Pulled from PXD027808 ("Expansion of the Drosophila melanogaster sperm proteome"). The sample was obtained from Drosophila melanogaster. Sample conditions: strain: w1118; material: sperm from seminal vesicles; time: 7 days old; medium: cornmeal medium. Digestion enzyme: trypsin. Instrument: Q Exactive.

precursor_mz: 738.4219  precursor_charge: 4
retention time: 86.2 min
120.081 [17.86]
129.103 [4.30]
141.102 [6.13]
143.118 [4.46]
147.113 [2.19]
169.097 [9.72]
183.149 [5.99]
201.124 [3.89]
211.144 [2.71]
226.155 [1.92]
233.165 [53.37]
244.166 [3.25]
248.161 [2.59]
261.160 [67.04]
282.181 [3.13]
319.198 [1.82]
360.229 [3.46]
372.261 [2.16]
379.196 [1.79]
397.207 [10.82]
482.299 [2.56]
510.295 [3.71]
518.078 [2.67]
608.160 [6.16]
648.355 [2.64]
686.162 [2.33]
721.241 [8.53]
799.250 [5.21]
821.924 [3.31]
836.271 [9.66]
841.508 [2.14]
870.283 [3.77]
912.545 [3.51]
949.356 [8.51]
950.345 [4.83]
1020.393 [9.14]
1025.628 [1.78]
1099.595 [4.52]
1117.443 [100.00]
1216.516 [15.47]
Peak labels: 147.113 -> y(1), 244.166 -> y(2), 372.261 -> y(3), 841.508 -> y(7), 912.545 -> y(8), 1025.628 -> y(9), 129.103 -> y(1)-H2O, 226.155 -> y(2)-H2O, 143.118 -> a(2)
First choice: AVPILQGHPIENITAEEILAEQLVKPK [low]
Observed mass: 2949.658 Da